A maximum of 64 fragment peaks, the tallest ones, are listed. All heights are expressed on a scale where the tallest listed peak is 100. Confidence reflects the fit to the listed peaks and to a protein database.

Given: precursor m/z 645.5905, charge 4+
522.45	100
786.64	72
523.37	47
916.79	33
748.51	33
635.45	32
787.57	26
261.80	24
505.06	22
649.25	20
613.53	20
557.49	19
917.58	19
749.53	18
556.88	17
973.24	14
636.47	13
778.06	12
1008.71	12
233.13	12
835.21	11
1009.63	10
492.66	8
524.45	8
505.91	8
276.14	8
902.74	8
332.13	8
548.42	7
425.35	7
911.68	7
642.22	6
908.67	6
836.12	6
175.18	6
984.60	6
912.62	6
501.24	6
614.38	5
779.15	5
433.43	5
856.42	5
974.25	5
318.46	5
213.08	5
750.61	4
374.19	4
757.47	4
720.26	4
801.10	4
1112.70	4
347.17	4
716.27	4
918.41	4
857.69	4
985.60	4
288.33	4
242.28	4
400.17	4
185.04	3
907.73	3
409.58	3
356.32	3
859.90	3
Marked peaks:
  175.18 y1 +R
  288.33 y2 +I
  425.35 y3 +H
  522.45 y4 +P
  261.80 y4^2
  635.45 y5 +L
  748.51 y6 +L
  911.68 y7 +Y
  1008.71 y8 +P
  505.06 y8^2
  757.47 b6
  856.42 b7 +V
  984.60 b8 +Q
  492.66 b8^2
  1112.70 b9 +Q
  556.88 b9^2
  613.53 b10^2 +L
  786.64 b13^2 +AC[+57.0215]D
  835.21 b14^2 +P
  916.79 b15^2 +Y
  973.24 b16^2 +L
  649.25 b11^2 or b16^3
  523.37 y4 iso1
  636.47 y5 iso1
  749.53 y6 iso1
  985.60 b8 iso1
Peptide matches:
#1 KEDRIDVQQLAC[+57.0215]DPYLLPHIR, 0.99
Mods: carbamidomethylation on C12 | Theoretical neutral mass: 2578.3326 Da | Mass error: +0.1 ppm | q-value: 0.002 | Protein: Serine/threonine-protein kinase tousled-like 2 (TLK2, Q86UE8) | Residues: 726-746 | Species: Homo sapiens | Measured neutral mass: 2578.333 Da | Order not shown by the fragments: K1-D6, A11-D13

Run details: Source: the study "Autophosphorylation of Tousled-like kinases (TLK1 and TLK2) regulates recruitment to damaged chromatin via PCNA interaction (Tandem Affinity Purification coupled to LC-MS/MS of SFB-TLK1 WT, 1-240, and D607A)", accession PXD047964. Sample source (organism): Homo sapiens. Sample conditions: strain: HEK293T; material: cells; treatment: tandem affinity purification with SFB-TLK1 bait; extract: streptavidin and S-protein affinity purified complexes. Enzyme: trypsin. Instrument of acquisition: Orbitrap Fusion Lumos. Fragment tolerance: 0.5 m/z.